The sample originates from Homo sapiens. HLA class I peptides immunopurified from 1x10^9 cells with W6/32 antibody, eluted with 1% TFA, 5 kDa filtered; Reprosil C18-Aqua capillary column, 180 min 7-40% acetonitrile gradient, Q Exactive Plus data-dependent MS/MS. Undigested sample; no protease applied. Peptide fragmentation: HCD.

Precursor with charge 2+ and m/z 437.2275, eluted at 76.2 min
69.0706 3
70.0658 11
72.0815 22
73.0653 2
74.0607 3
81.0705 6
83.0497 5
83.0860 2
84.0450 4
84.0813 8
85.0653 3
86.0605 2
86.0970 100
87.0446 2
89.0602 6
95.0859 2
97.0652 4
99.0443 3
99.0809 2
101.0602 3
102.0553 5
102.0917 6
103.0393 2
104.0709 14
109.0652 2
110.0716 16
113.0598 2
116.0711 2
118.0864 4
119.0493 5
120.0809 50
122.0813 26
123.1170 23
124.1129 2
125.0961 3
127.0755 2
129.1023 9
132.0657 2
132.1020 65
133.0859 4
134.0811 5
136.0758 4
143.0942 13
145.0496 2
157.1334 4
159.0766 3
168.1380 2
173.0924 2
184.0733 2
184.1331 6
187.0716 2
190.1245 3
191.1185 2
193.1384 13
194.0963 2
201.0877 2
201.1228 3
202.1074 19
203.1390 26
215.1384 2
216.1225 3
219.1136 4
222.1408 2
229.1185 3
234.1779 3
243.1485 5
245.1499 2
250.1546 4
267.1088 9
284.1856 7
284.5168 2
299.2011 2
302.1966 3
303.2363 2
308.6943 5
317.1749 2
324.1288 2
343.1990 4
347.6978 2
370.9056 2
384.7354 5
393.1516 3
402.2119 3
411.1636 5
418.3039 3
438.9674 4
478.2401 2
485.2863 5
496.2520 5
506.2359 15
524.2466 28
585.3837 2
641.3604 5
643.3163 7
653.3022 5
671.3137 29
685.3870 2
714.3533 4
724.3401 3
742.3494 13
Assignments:
84.05	Imm-E-H2O
86.10	Imm-L/I
102.06	Imm-E
110.07	Imm-H
120.08	Imm-F
132.10	y(1)
159.08	int EG-CO
187.07	int EG
191.12	int FA-CO
201.12	int SI
203.14	y(2)
219.11	int FA
267.11	b(2)
324.13	b(3)
393.15	b(4)-H2O
411.16	b(4)
496.25	a(5)
506.24	b(5)-H2O
524.25	b(5)
643.32	a(6)
653.30	b(6)-H2O
671.31	b(6)
714.35	a(7)
724.34	b(7)-H2O
742.35	b(7)
Top hit: HEGSIFAL, near certain
Mods: none; Chemical formula: C40H60N10O12; Share of listed intensity explained: 53%; Bonds covered: 6 of 7; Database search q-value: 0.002; Source protein: Echinoderm microtubule-associated protein-like 3 (EML3, Q32P44); Species: Homo sapiens; Observed mass: 872.440 Da